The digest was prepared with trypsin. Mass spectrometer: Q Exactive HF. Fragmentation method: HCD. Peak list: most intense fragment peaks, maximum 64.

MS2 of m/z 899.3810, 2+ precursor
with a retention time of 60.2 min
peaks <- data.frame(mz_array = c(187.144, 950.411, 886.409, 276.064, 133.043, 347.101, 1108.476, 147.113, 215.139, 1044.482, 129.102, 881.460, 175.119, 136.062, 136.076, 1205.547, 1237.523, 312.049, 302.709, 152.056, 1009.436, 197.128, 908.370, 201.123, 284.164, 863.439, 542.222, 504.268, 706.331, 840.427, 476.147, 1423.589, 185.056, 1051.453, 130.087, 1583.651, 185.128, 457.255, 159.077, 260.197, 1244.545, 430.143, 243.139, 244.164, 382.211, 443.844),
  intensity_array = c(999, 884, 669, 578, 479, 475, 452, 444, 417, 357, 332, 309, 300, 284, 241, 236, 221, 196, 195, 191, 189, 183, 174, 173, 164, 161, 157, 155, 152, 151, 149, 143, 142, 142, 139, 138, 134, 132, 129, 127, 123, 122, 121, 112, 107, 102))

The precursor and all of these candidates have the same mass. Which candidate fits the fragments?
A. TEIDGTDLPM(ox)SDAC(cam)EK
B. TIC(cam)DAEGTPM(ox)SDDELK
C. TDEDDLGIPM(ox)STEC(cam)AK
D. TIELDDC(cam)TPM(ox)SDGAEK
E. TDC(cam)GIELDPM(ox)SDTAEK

Choose B, TIC(cam)DAEGTPM(ox)SDDELK. How many b and y ions does each candidate match? 1 for A, 10 for B, 1 for C, 3 for D and 1 for E.

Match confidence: 99%
Assigned peaks: 129.102 y1-H2O; 130.087 y1-NH3; 133.043 imm C(cam); 147.113 y1; 187.144 a2; 197.128 b2-H2O; 215.139 b2; 260.197 y2; 347.101 internal C(cam)DA; 476.147 internal C(cam)DAE; 504.268 y4; 706.331 y6; 886.409 y8-CH4SO; 950.411 y8; 1044.482 y10-CH4SO; 1051.453 y9; 1108.476 y10; 1237.523 y11; 1423.589 y13